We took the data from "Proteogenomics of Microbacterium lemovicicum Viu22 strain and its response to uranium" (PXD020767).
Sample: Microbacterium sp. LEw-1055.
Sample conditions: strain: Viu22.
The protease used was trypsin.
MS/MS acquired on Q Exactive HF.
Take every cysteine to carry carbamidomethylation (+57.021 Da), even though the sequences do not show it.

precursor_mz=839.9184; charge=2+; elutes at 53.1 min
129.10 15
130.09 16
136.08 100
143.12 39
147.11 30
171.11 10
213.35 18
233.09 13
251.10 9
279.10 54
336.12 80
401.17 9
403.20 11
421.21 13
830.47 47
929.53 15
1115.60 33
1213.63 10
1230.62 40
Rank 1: YDGIDGEVPRTESLK (prob. 99%)
Formula: C72H115N19O27 | Calculated monoisotopic mass: 1677.8210 Da | Bonds covered: 7 of 14 | Residues the ladder does not order: Y1-D2, G6-E7, P9-L14
Identified fragments: 147.11 -> y1, 830.47 -> y7, 929.53 -> y8, 1115.60 -> y10, 1230.62 -> y11, 279.10 -> b2, 336.12 -> b3, 129.10 -> y1-18, 130.09 -> y1-17, 251.10 -> a2, 143.12 -> int(GI-28), 171.11 -> int(GI), 401.17 -> int(DGID), 136.08 -> imm(Y)